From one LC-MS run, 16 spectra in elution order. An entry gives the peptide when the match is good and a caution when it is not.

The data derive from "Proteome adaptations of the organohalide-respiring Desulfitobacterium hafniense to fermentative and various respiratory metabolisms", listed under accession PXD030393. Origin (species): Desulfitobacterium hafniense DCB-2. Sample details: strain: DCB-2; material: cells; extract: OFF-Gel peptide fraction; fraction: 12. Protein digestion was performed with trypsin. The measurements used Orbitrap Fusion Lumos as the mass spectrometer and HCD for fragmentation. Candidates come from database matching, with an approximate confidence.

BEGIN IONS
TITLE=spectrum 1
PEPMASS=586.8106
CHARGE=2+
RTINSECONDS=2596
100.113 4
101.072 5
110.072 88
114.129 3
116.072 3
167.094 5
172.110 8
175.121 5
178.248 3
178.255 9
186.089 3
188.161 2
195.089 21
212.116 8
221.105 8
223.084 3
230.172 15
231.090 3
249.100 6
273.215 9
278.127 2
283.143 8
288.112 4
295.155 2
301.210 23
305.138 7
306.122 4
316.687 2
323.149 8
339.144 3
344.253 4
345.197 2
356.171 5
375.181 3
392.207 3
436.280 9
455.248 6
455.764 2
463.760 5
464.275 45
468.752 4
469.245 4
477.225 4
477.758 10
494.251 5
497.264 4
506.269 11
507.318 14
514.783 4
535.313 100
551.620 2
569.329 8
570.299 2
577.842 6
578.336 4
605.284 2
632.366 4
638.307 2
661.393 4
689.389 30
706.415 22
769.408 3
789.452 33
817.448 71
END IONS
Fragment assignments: nothing assigned
Possible identities: no reliable match

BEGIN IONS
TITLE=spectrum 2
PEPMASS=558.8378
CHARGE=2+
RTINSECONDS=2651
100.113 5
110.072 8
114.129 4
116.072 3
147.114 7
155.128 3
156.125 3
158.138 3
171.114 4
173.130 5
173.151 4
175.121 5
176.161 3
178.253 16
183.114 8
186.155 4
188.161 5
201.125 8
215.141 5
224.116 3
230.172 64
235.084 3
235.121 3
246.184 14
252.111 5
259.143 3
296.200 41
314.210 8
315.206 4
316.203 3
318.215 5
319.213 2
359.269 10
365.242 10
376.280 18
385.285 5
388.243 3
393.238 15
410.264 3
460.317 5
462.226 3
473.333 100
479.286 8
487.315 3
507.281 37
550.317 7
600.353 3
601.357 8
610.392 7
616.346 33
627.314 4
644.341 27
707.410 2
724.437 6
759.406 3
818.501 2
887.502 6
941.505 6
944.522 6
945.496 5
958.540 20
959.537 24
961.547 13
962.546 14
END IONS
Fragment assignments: nothing assigned
Possible identities: not identified

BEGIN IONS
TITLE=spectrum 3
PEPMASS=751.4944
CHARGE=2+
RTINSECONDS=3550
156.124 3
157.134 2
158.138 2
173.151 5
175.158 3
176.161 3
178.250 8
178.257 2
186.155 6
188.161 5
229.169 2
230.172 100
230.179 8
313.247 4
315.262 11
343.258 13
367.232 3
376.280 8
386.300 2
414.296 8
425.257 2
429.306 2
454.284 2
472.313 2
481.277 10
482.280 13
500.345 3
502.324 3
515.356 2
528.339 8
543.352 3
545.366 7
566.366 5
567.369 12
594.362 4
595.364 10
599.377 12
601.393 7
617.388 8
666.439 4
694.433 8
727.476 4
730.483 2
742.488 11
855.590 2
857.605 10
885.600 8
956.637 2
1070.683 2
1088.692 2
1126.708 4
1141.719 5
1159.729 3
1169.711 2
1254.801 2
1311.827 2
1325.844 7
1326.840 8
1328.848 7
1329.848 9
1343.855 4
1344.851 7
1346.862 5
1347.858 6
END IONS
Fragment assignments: nothing assigned
Possible identities: none found

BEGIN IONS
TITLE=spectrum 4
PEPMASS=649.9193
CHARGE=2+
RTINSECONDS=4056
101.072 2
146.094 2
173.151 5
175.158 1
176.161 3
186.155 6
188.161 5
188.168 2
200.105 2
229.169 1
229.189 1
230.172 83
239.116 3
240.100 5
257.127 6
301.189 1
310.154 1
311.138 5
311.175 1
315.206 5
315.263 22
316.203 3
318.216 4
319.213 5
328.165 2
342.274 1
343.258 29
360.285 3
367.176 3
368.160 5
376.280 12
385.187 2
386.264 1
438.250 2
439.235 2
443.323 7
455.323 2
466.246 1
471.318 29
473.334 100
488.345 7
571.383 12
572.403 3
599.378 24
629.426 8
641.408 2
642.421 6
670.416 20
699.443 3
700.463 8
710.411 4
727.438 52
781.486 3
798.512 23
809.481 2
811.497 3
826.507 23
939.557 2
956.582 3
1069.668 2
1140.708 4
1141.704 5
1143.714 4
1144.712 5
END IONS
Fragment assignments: 376.280 is y1 +K(tmt); 473.334 is y2 +P; 572.403 is y3 +V; 629.426 is y4 +G; 700.463 is y5 +A; 956.582 is y7 +QQ; 343.258 is b1 +(tmt)-L; 471.318 is b2 +Q; 599.378 is b3 +Q; 670.416 is b4 +A; 727.438 is b5 +G; 826.507 is b6 +V; 455.323 is y2-18; 811.497 is y6-17; 939.557 is y7-17; 710.411 is b5-17; 809.481 is b6-17; 315.263 is a1; 443.323 is a2; 571.383 is a3; 642.421 is a4; 699.443 is a5; 798.512 is a6; 641.408 is precursor-17(2+); 200.105 is int QA; 257.127 is int QQ; 328.165 is int QQA; 385.187 is int QQAG; 101.072 is imm. Q; 230.172 is tag ion
Possible identities:
1. (tmt)-LQQAGVPK(tmt) [firm, 99%]
Chemical formula: C53[13C]8H105N13[15N]2O15 | Error: +9.0 ppm | Protein's organism: Desulfitobacterium hafniense

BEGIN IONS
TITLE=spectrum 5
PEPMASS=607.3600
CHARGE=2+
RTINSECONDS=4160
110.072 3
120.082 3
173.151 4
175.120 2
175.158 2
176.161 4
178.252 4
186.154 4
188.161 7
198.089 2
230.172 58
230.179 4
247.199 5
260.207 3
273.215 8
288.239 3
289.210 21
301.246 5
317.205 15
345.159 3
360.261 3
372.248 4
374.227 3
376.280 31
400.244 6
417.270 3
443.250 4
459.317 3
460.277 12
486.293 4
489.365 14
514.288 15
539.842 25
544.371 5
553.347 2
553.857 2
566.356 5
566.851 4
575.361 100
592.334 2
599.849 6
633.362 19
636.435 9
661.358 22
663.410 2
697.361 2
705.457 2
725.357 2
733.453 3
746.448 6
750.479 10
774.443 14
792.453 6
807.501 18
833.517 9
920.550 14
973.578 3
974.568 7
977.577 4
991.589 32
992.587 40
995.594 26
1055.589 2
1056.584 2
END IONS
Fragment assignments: nothing assigned
Possible identities: no peptide assigned

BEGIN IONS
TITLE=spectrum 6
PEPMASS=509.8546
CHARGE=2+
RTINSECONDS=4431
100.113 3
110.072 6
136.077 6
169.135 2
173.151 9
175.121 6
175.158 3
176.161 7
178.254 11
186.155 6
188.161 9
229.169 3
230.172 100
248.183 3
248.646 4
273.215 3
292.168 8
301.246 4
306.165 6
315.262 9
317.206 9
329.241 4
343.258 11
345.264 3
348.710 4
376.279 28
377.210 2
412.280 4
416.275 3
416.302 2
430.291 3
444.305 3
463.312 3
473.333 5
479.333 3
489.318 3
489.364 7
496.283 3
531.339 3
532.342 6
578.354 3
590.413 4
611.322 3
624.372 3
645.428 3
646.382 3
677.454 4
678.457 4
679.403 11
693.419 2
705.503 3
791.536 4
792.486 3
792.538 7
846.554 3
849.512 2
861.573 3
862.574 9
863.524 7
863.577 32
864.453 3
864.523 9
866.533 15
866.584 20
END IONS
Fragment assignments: nothing assigned
Possible identities: not identified

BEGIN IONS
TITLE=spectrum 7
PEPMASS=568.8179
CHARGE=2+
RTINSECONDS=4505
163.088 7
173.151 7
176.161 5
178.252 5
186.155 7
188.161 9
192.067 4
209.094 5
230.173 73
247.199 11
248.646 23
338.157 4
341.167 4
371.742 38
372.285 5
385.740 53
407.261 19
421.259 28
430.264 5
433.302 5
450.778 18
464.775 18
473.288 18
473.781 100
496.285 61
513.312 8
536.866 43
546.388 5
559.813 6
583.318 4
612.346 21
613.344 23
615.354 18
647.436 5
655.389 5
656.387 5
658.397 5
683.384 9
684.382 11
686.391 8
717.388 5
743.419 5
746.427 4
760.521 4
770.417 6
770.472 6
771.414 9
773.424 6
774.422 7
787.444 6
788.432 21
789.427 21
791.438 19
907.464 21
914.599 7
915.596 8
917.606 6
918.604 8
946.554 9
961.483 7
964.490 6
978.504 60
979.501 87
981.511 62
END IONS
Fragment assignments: nothing assigned
Possible identities: no confident match

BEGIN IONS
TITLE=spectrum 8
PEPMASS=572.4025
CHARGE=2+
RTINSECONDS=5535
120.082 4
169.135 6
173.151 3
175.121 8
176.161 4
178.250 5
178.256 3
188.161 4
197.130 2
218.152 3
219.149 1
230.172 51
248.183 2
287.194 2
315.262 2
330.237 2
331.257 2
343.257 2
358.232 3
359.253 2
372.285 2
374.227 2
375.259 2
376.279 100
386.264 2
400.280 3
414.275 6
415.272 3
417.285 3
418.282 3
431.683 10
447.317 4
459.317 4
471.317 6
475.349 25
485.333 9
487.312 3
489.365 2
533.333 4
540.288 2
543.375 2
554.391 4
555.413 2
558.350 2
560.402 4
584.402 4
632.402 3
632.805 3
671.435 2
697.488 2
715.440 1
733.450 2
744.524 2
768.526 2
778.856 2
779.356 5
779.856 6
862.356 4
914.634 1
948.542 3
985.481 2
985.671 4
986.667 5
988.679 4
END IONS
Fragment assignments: 376.279 is y1 +K(tmt); 447.317 is y2 +A; 560.402 is y3 +L; 744.524 is y5 +AI; 287.194 is b1 +(tmt)-G; 400.280 is b2 +L; 471.317 is b3 +A; 584.402 is b4 +I; 697.488 is b5 +L; 768.526 is b6 +A; 359.253 is y1-17; 543.375 is y3-17; 372.285 is a2; 230.172 is tag ion
Possible identities:
1. (tmt)-GLAILAK(tmt) [tentative, 60%]
2. (tmt)-LGALAIK(tmt) [speculative, 10%]
Probable second peptide in the scan: (tmt)-GVFVTTNPVPVK(tmt), 3+, precursor 572.69. Ions: 386.264 is b2; 475.349 is y2; 533.333 is b3; 632.402 is b4; 733.450 is b5; 948.542 is b7

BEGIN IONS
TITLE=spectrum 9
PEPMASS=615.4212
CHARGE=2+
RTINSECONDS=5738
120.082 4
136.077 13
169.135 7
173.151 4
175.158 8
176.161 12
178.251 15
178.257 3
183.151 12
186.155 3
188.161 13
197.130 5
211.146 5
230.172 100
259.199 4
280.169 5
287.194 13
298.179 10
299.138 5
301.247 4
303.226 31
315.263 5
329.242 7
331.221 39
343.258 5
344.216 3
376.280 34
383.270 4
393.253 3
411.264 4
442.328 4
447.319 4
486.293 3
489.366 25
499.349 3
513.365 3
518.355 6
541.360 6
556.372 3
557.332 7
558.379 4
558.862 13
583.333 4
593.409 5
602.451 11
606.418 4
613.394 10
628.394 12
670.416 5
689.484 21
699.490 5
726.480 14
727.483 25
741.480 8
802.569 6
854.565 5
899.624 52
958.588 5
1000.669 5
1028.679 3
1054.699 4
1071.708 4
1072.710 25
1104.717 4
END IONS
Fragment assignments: 376.280 is y1 +K(tmt); 489.366 is y2 +L; 602.451 is y3 +I; 689.484 is y4 +S; 802.569 is y5 +L; 899.624 is y6 +P; 331.221 is b1 +(tmt)-T; 541.360 is b3 +PL; 628.394 is b4 +S; 741.480 is b5 +I; 854.565 is b6 +L; 303.226 is a1; 513.365 is a3; 606.418 is precursor-18(2+); 280.169 is int PLS-18; 298.179 is int PLS; 411.264 is int PLSI; 230.172 is tag ion
Possible identities:
1. (tmt)-TPLSILK(tmt) [tentative, 45%]
2. (tmt)-TPLSLIK(tmt) [tentative, 45%]

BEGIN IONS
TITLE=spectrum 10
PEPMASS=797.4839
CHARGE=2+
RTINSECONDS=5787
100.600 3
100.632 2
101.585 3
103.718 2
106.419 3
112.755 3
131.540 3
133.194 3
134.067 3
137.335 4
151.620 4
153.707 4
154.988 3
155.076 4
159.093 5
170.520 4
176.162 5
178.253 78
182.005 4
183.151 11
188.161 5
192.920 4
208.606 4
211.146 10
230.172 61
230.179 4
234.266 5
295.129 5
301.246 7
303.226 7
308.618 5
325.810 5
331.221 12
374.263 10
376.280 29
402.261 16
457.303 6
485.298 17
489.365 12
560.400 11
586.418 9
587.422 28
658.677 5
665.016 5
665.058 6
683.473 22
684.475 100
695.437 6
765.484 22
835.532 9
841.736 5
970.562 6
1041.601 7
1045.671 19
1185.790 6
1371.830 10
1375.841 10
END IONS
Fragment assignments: 376.280 is y1 +K(tmt); 489.365 is y2 +L; 560.400 is y3 +A; 835.532 is y5 +FQ; 1045.671 is y7 +PL; 331.221 is b1 +(tmt)-T; 402.261 is b2 +A; 485.298 is b3-64; 695.437 is b5-64; 970.562 is b7-64; 1041.601 is b8-64; 303.226 is a1; 374.263 is a2; 765.484 is precursor-64(2+); 230.172 is tag ion
Possible identities:
1. (tmt)-TAM(ox)PLFQALK(tmt) [good, 90%]
Chemical formula: C68[13C]8H126N14[15N]2O18S | Error: +10.4 ppm | Protein's organism: Desulfitobacterium hafniense

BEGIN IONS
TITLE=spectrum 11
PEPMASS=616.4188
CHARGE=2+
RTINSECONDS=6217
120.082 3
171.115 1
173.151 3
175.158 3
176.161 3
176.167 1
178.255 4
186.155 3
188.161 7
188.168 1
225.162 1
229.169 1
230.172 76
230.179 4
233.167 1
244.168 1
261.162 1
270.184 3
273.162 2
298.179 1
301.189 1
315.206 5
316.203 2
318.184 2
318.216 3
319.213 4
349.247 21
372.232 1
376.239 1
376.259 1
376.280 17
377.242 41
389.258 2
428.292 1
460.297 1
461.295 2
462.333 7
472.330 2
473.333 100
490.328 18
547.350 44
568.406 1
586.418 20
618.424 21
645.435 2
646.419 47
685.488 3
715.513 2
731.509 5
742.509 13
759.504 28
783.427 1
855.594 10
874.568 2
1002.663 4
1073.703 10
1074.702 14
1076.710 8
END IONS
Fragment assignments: 376.280 is y1 +K(tmt); 473.333 is y2 +P; 586.418 is y3 +L; 685.488 is y4 +V; 742.509 is y5 +G; 855.594 is y6 +L; 377.242 is b1 +(tmt)-F; 490.328 is b2 +L; 547.350 is b3 +G; 646.419 is b4 +V; 759.504 is b5 +L; 568.406 is y3-18; 349.247 is a1; 462.333 is a2; 618.424 is a4; 731.509 is a5; 171.115 is int LG; 270.184 is int LGV; 120.082 is imm. F; 230.172 is tag ion
Possible identities:
1. (tmt)-FLGVLPK(tmt) [good, 95%]
Chemical formula: C55[13C]8H104N10[15N]2O12 | Error: +10.1 ppm | Protein's organism: Desulfitobacterium hafniense

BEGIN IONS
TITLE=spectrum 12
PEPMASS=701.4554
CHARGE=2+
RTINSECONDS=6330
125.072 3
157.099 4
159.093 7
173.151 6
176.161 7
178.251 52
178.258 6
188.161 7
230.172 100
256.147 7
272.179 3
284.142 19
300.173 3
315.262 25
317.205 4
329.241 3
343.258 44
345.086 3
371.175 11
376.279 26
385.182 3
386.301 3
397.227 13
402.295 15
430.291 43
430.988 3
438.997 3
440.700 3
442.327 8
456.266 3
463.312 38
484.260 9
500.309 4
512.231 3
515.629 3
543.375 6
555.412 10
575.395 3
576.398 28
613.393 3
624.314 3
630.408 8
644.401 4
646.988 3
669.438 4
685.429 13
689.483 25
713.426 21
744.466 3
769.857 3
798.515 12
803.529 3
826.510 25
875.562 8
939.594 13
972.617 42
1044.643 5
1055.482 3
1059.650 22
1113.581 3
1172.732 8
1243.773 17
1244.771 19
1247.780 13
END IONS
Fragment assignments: 376.279 is y1 +K(tmt); 463.312 is y2 +S; 576.398 is y3 +I; 689.483 is y4 +L; 875.562 is y5 +W; 972.617 is y6 +P; 1059.650 is y7 +S; 343.258 is b1 +(tmt)-L; 430.291 is b2 +S; 713.426 is b4 +PW; 826.510 is b5 +L; 939.594 is b6 +I; 315.262 is a1; 402.295 is a2; 685.429 is a4; 798.515 is a5; 256.147 is int PW-28; 272.179 is int WL-28; 284.142 is int PW; 300.173 is int WL; 371.175 is int SPW; 397.227 is int PWL; 484.260 is int SPWL; 159.093 is imm. W; 230.172 is tag ion
Possible identities:
1. (tmt)-LSPWLISK(tmt) [firm, 98%]
Chemical formula: C62[13C]8H114N12[15N]2O15 | Error: +11.8 ppm | Protein's organism: Desulfitobacterium hafniense

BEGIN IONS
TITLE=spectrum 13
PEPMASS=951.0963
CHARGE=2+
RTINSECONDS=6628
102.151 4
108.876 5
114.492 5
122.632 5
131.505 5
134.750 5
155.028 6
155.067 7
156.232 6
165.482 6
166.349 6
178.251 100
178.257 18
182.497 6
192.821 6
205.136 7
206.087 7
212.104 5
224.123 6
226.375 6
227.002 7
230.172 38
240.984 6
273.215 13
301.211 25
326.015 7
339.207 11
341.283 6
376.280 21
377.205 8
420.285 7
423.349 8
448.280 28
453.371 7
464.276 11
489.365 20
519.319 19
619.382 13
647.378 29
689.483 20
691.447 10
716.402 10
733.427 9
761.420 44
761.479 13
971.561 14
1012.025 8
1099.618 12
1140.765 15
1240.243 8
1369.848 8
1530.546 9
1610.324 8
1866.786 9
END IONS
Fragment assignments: 376.280 is y1 +K(tmt); 489.365 is y2 +L; 689.483 is y4 +SI; 1140.765 is y8; 301.211 is b1 +(tmt)-A; 448.280 is b2 +F; 519.319 is b3 +A; 647.378 is b4 +Q; 761.420 is b5 +N; 971.561 is b7 +PI; 1099.618 is b8 +Q; 273.215 is a1; 420.285 is a2; 619.382 is a4; 733.427 is a5; 339.207 is int PIQ; 230.172 is tag ion
Possible identities:
1. (tmt)-AFAQNPIQISILK(tmt) [firm, 99%]
Chemical formula: C83[13C]8H151N19[15N]2O22 | Error: +12.0 ppm | Protein's organism: Desulfitobacterium hafniense

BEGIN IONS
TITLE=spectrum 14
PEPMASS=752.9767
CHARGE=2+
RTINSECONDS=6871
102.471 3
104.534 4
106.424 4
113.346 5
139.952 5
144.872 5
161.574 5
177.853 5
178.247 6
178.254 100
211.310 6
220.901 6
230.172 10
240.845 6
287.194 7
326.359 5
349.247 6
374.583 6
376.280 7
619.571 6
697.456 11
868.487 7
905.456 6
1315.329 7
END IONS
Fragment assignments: nothing assigned
Possible identities: unidentified

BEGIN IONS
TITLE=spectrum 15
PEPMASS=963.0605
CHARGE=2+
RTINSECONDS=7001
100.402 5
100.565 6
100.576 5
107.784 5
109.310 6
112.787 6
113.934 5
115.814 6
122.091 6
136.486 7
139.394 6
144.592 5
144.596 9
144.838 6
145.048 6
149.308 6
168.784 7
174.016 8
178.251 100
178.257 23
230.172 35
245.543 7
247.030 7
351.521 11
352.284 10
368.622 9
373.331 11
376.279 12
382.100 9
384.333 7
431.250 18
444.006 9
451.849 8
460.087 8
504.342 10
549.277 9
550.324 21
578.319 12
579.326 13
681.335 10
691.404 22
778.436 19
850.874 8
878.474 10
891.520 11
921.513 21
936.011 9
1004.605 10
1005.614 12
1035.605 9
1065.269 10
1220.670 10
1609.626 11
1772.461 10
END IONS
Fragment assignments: 376.279 is y1 +K(tmt); 504.342 is y3 +AG; 921.513 is y7; 431.250 is b2 +(tmt)-SN; 578.319 is b3 +F; 691.404 is b4 +L; 778.436 is b5 +S; 891.520 is b6 +L; 1004.605 is b7 +I; 550.324 is a3; 230.172 is tag ion; 1005.614 is b7 M+1
Possible identities:
1. (tmt)-SNFLSLIGTVC(cam)AGK(tmt) [good, 95%]
Chemical formula: C80[13C]8H147N19[15N]2O24S | Error: +10.7 ppm | Protein's organism: Desulfitobacterium hafniense

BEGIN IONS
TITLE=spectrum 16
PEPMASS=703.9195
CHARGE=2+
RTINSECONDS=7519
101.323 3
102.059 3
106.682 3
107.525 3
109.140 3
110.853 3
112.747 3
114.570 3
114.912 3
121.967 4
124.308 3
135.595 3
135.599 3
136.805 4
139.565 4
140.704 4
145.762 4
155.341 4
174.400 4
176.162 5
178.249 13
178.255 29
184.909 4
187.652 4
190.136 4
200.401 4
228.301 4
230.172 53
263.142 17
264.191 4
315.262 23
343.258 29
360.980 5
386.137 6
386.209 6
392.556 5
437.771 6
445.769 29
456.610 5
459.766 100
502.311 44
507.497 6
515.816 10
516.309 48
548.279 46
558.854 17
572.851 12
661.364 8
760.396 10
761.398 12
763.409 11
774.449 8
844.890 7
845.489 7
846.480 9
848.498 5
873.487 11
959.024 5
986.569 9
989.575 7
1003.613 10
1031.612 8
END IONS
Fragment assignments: nothing assigned
Possible identities: no reliable match